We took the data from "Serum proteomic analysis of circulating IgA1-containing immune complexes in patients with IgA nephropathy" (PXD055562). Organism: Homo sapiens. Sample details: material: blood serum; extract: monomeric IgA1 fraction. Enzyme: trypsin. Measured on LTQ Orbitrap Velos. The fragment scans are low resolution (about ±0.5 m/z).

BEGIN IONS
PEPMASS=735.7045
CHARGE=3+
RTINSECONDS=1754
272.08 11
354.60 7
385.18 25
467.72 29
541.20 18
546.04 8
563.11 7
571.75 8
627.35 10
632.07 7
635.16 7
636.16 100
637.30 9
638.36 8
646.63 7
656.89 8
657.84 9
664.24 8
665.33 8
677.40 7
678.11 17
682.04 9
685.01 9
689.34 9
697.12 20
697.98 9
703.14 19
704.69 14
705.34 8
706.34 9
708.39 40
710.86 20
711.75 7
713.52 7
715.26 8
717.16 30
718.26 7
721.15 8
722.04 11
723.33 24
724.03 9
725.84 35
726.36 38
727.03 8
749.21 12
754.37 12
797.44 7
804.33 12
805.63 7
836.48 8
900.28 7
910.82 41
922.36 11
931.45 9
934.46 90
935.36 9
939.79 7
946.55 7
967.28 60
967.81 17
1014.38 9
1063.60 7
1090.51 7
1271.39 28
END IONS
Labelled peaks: 272.08 y2, 354.60 y6(2+), 385.18 y3, 467.72 y8(2+), 571.75 b11(2+), 627.35 b12-H2O(2+), 632.07 b6, 636.16 b12(2+), 685.01 b13(2+), 689.34 y12(2+), 708.39 y6, 749.21 b14(2+), 910.82 b17(2+), 934.46 y8, 935.36 y8+i, 967.28 b18(2+), 1014.38 b10, 1063.60 y9, 1271.39 b12
Leading candidate: ADRGECVPGEQEPEPILIPR
Match probability: 99%
Runners-up: none in contention
Elemental formula: C94H153N27O32S; Precursor mass error: +1.0 ppm; Matched intensity: 49%; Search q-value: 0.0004; Protein match: Protein AMBP (AMBP, P02760); Residues: 183-202; Protein's organism: Homo sapiens; Termini: one end was not made by the enzyme; Order not fixed by the main ion series: A1-C6, V7-P8, G9-E10, P15-L17, P19-R20